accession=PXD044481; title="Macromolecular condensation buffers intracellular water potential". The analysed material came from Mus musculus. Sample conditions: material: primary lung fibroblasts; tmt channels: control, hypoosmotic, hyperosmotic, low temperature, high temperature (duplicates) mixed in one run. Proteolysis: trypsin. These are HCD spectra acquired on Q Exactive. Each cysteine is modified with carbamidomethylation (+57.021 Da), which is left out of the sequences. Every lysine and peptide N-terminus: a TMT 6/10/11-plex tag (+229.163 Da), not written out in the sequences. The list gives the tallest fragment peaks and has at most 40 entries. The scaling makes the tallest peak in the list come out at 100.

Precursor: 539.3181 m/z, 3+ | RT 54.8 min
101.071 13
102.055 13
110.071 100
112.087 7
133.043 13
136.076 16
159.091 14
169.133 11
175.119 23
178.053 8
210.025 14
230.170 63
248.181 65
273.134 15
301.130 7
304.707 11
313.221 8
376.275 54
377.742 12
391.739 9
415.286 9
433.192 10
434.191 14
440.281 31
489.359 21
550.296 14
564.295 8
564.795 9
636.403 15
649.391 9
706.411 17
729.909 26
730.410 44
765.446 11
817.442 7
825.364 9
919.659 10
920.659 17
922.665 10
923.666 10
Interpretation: ARPVEQGCLK [99%]
PTMs: only the fixed ones; Calculated monoisotopic mass: 1614.9281 Da; Share of listed intensity explained: 39%; Cleavages seen: 5 of 9; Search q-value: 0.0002; Source protein: Microtubule-associated serine/threonine-protein kinase 4 (Mast4, Q811L6); Organism: Mus musculus
Assignments: 101.07 (Q immonium) | 102.06 (E immonium) | 112.09 (R-NH3 immonium) | 133.04 (C(cam) immonium) | 230.17 (cleaved tag) | 376.28 (y1) | 391.74 (b5++) | 440.28 (b2-NH3) | 489.36 (y2) | 564.30 (b8++) | 564.80 (b8++ iso1) | 636.40 (b4-NH3) | 649.39 (y3) | 706.41 (y4) | 765.45 (b5-NH3) | 817.44 (y5-NH3)